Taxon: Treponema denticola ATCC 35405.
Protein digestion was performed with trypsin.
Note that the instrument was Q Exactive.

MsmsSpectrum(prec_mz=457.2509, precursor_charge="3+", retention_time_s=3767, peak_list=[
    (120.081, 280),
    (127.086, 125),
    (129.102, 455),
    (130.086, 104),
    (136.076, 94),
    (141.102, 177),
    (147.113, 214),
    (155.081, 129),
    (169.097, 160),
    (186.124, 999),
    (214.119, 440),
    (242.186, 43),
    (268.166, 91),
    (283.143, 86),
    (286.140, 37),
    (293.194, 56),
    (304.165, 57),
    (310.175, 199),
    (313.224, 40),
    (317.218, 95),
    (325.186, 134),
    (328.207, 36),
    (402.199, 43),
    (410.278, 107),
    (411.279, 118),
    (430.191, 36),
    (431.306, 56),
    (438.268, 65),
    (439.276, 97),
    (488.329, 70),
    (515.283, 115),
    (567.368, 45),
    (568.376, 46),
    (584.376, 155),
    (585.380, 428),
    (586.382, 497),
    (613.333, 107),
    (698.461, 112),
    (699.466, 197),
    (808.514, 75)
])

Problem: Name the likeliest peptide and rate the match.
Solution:
1) IKASDIEGVFYK [very strong]

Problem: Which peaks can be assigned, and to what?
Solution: 120.081 -> Imm-F, 129.102 -> y_1-H2O, 130.086 -> y_1-NH3, 136.076 -> Imm-Y, 147.113 -> y_1, 242.186 -> b_2, 310.175 -> y_2, 313.224 -> b_3, 515.283 -> b_5, 613.333 -> y_5